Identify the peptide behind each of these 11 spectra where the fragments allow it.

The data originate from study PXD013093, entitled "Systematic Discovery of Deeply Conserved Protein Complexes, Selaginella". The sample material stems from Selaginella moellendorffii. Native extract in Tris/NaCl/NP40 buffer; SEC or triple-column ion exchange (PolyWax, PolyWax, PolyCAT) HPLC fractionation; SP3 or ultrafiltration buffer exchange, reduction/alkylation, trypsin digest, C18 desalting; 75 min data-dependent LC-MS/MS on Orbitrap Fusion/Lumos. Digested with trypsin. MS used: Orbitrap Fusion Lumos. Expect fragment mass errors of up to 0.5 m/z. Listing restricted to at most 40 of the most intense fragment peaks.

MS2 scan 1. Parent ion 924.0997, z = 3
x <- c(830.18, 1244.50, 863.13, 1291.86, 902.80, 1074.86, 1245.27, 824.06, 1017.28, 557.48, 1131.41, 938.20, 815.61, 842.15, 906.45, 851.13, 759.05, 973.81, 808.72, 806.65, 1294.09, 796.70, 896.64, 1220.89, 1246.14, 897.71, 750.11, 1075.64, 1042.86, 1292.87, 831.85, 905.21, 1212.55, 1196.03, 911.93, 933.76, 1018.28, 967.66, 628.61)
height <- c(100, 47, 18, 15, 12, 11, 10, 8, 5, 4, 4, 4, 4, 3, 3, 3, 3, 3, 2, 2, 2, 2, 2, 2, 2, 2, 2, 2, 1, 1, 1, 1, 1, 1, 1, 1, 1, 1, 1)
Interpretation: LAVPEIDSAAPDSM[Oxidation]HATDATLEDTQR
Estimated confidence: 0.90
Annotation: y14^2 796.70, y23^3 830.18, y24^3 863.13, y16^2 902.80, y17^2 938.20, y18^2 973.81, y19^2 1017.28, y20^2 1074.86, y23^2 1244.50

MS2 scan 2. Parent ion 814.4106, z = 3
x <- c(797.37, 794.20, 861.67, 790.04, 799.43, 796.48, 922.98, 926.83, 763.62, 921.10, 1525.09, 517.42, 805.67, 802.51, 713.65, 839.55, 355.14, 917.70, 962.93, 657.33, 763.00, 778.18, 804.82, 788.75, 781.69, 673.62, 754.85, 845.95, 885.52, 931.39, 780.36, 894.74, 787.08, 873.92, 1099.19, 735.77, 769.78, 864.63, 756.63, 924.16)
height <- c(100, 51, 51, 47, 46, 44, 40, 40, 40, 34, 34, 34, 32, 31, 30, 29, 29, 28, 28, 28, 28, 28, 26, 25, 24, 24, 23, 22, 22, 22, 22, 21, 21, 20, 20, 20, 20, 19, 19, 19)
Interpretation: [Acetyl]-GEGITEVDRLEALVDEGVGDVAR
Estimated confidence: 0.90
Annotation: y5 517.42, y7 673.62, b13^2 713.65, b14^2 763.00, y22^3 781.69, y8 802.51, y9 917.70, y18-H2O^2 or b18^2 962.93, b14 1525.09

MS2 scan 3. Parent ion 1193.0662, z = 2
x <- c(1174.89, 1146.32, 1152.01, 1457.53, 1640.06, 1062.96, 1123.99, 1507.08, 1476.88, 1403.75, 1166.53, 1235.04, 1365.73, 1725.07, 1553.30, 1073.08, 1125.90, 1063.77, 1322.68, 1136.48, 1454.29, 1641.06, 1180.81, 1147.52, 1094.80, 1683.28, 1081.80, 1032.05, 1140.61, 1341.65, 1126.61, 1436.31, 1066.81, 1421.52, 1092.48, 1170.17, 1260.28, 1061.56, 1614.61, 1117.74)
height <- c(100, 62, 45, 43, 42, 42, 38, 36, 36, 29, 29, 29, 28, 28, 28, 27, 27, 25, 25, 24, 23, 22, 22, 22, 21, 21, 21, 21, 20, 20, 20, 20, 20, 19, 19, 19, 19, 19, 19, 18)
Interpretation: IM[Oxidation]DSIAVSDGEAGGAGGASTYQALK
Estimated confidence: 0.90
Annotation: y11 1066.81, y12 1123.99, y13 1180.81, y18 1640.06, y18 M+1 1641.06

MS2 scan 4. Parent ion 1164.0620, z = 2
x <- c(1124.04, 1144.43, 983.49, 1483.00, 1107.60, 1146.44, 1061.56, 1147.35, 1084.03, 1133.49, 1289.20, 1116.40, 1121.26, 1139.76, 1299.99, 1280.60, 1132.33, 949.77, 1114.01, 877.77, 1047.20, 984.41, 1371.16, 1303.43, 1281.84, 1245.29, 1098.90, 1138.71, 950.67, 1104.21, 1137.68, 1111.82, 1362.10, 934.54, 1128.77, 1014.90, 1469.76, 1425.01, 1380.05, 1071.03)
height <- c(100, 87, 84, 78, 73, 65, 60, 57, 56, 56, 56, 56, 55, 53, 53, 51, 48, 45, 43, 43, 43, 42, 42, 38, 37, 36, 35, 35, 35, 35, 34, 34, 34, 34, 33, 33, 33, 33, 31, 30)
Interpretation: VGSAFAAELGTM[Oxidation]QVSEQTDTLR
Estimated confidence: 0.60
Annotation: none made

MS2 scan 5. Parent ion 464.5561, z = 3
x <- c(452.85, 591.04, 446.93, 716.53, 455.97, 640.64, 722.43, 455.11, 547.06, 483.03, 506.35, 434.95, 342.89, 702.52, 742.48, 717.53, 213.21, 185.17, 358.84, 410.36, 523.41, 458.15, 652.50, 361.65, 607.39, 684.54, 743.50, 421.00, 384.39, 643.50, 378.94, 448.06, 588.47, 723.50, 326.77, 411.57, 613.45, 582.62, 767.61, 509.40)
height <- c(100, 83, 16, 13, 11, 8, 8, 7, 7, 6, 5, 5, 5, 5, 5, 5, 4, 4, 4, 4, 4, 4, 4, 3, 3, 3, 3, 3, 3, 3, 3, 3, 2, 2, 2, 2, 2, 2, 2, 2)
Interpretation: EGLKLEDTDDEK
Estimated confidence: 0.90
Annotation: b4-H2O 410.36, y8^2 483.03, y4 506.35, b5-H2O 523.41, y9^2 547.06, y5 607.39, y6 722.43, y6 M+1 723.50

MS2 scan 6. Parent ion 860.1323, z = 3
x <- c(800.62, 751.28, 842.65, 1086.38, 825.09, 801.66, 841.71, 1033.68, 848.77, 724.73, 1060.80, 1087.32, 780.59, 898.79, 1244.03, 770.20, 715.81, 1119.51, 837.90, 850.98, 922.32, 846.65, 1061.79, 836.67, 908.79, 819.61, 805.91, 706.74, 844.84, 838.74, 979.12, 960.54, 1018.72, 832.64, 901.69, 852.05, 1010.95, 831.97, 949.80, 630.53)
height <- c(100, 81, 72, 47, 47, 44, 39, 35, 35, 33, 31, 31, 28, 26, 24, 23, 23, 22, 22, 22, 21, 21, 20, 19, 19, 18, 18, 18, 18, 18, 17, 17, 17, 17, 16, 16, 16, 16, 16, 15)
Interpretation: AGLVTSAATFVAVASTAFLPEDNVVK
Estimated confidence: 0.60
Annotation: b14^2 630.53, b16^2 724.73, y7 800.62, y7 M+1 801.66, b11 1018.72, b22^2 or y9 1060.80, y22^2 1119.51

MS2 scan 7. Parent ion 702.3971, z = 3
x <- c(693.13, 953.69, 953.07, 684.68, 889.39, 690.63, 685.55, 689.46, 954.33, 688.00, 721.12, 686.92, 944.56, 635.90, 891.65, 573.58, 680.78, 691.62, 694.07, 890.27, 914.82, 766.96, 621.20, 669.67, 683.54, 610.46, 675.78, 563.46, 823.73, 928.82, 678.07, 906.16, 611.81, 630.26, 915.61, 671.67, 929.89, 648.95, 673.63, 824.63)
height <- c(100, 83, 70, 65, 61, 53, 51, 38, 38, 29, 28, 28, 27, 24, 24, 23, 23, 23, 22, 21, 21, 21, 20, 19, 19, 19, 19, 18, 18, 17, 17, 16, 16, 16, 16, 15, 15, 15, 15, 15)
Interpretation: SLQDEYALKEELLLTVLK
Estimated confidence: 0.90
Annotation: y5 or b5 573.58, y6 686.92, b14^2 823.73, y15^2 889.39, y8 928.82, y16^2 953.07

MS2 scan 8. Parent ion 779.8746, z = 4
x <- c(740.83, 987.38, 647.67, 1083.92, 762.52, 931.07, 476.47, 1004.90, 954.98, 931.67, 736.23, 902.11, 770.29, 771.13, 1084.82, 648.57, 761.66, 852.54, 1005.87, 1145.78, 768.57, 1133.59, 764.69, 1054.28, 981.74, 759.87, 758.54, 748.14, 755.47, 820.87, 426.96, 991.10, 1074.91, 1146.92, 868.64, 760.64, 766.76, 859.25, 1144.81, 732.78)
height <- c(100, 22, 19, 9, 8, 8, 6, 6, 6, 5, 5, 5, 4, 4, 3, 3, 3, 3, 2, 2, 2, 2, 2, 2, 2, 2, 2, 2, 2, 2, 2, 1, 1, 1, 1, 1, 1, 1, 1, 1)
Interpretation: ASPASEDIHEVVEDEQSKVDVPQHVSER
Estimated confidence: 0.90
Annotation: y8^2 476.47, y11^2 647.67, b14^2 740.83, y7 852.54, y23^3 902.11, y24^3 931.07, b20^2 1083.92

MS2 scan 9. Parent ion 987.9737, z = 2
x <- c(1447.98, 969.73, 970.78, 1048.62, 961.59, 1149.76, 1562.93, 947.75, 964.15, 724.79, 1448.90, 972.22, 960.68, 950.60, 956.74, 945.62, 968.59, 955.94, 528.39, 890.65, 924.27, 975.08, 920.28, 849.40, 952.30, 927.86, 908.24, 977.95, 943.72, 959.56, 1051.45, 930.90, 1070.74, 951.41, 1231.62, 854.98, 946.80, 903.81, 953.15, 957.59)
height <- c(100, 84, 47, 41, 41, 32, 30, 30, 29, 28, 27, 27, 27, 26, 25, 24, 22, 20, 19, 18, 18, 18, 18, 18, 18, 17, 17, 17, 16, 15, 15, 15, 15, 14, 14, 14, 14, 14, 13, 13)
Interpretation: ALEVDPSNTSASDNLQSAR
Estimated confidence: 0.90
Annotation: b5 528.39, y14^2 724.79, y8 890.65, b9 927.86, y9-H2O or y18-H2O^2 943.72, y9 961.59, y10 1048.62, y11 1149.76, y14 1447.98, y14 M+1 1448.90, y15 1562.93

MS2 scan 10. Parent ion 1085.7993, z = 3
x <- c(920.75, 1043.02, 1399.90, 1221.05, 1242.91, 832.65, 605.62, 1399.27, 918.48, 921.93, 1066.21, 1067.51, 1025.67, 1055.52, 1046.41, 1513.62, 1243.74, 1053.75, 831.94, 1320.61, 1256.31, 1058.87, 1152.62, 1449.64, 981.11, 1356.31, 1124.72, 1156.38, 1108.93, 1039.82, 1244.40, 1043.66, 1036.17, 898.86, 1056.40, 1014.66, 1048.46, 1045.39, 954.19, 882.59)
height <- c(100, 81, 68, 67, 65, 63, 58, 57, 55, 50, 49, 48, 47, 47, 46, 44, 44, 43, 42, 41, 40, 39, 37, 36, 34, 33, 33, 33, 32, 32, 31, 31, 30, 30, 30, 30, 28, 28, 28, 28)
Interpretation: TEEVSAQAEEFEAATPETM[Oxidation]HETDNVSSGDK
Estimated confidence: 0.90
Annotation: y15^2 831.94, y16^2 882.59, b19-H2O^2 1025.67, y21^2 1156.38, y23^2 1256.31, y26^2 1399.27, y28^2 1513.62

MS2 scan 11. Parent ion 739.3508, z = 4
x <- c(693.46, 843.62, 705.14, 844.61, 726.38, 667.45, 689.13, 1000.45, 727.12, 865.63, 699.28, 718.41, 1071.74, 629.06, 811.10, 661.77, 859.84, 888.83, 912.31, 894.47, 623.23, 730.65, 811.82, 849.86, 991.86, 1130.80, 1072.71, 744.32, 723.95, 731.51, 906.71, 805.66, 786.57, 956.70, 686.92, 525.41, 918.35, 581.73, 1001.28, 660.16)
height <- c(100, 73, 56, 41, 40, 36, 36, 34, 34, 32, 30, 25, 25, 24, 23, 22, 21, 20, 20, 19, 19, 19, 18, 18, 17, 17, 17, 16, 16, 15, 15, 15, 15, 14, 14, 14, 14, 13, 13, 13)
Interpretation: APHTAVHVFGGSPNNPNGEDLGNFYSAGK
Estimated confidence: 0.90
Annotation: y5 525.41, b14^2 686.92, b22^3 723.95, b15^2 744.32, y7 786.57, y8 843.62, y8 M+1 844.61, b17^2 849.86, b20^2 1000.45, y21^2 or y10 1071.74